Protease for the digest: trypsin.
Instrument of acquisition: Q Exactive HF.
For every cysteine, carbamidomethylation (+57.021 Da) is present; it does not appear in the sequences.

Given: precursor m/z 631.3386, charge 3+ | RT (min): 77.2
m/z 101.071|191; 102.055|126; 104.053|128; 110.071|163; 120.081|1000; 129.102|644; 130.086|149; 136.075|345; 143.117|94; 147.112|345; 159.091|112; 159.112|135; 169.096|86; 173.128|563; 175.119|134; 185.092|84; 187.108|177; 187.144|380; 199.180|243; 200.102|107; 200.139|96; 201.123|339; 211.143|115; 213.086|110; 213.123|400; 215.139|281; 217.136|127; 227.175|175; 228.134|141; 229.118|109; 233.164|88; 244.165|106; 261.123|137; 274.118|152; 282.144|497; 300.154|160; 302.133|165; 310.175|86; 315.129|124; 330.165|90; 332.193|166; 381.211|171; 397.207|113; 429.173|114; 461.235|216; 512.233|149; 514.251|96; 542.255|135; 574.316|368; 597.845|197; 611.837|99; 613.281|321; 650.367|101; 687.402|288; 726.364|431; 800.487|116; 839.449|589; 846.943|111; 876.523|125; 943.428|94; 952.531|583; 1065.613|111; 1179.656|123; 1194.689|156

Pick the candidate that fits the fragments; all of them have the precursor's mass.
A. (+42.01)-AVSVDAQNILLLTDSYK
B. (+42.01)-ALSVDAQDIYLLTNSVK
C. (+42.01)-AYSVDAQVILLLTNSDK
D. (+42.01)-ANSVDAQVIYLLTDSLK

A: (+42.01)-AVSVDAQNILLLTDSYK. The matched b and y ions number 13 for A, 1 for B, 1 for C and 4 for D.

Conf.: 99%
Explained peaks: 147.112 y1; 310.175 y2; 397.207 y3; 512.233 y4; 613.281 y5; 726.364 y6; 839.449 y7; 952.531 y8; 1065.613 y9; 1179.656 y10; 213.123 b2; 300.154 b3; 514.251 b5; 129.102 y1-18; 130.086 y1-17; 282.144 b3-18; 381.211 b4-18; 302.133 int SVD; 315.129 int DAQ; 330.165 int LTD; 429.173 int DAQN; 101.071 immonium Q; 136.075 immonium Y